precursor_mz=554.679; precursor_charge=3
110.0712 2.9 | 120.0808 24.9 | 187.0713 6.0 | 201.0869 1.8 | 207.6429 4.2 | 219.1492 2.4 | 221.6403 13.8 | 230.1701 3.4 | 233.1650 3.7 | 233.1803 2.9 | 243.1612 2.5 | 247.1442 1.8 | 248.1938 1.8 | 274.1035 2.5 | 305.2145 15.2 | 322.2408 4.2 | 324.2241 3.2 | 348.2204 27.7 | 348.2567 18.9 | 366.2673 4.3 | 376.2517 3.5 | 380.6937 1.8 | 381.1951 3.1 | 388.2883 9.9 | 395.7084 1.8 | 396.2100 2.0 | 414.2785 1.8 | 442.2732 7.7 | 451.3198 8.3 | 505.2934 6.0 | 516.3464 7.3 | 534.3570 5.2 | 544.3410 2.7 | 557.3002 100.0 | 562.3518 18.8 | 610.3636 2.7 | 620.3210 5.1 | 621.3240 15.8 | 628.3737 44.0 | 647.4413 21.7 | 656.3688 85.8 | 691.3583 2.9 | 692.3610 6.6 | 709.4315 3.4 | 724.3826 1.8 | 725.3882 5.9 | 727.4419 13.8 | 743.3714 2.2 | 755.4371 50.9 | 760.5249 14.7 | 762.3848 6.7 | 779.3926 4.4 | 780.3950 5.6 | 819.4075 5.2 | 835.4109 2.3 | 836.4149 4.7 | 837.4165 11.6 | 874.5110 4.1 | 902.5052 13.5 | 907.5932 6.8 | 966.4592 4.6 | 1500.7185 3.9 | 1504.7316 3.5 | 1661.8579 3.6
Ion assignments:
imm(H) 110.0712
imm(F) 120.0808
internal VF-CO 219.1492
b1^2+ 221.6403
internal VF 247.1442
tag ion 305.2145
y3^2+ 324.2241
a1 414.2785
b1 442.2732
y1 451.3198
y2-H2O 516.3464
y2 534.3570
b2 557.3002
a3 628.3737
y3 647.4413
b3 656.3688
a4 727.4419
b4 755.4371
y4 760.5249
a5 874.5110
b5 902.5052
y5 907.5932
Assignment: (+304.21)-HDVVFLIT(-18.01)K(+304.21)
Match probability: 90%
Modifications: a TMTpro tag on the N-terminus, dehydration on T8 and a TMTpro tag on K9
Chemical formula: C67[13C]14H130N14[15N]4O18
Cleavages seen: 8 of 8
From protein: Clathrin heavy chain 1 (Cltc, P11442)
Residues: 270-278
Observed mass: 1661.015 Da

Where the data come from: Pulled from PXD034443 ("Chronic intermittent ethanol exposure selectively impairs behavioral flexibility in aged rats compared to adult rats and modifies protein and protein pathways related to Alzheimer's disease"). The material is from Rattus norvegicus. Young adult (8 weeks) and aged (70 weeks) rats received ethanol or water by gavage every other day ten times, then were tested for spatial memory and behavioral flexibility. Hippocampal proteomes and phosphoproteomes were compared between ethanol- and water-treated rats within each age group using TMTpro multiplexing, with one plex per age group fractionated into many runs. Conditions of this sample: material: hippocampus; time: aged (70 weeks old at start); tmt mix: ethanol gavage and water gavage rats; fraction: 14. Digested with trypsin. Mass spectrometer: Q Exactive HF.